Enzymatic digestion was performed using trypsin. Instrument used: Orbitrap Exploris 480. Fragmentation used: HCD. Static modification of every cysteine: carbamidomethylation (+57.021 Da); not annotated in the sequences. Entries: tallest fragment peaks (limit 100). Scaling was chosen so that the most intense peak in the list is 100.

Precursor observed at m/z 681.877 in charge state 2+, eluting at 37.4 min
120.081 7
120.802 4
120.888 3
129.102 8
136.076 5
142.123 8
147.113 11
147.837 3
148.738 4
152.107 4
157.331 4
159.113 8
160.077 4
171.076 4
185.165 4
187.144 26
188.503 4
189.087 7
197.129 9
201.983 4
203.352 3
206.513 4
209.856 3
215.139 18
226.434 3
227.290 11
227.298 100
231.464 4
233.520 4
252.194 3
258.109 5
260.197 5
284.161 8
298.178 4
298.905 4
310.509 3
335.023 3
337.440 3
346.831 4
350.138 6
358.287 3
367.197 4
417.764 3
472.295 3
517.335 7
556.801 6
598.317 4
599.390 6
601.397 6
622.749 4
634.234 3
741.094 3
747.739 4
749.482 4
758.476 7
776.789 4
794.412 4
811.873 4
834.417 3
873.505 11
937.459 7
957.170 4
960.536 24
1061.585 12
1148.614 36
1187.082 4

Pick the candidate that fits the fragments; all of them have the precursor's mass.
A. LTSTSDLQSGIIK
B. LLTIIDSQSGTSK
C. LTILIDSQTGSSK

Option A.

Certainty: almost certain, 99%
Assigned peaks: 129.102 -> y1-H2O | 147.113 -> y1 | 187.144 -> a2 | 197.129 -> b2-H2O | 215.139 -> b2 | 260.197 -> y2 | 284.161 -> b3-H2O | 517.335 -> y5 | 758.476 -> y7 | 873.505 -> y8 | 960.536 -> y9 | 1061.585 -> y10 | 1148.614 -> y11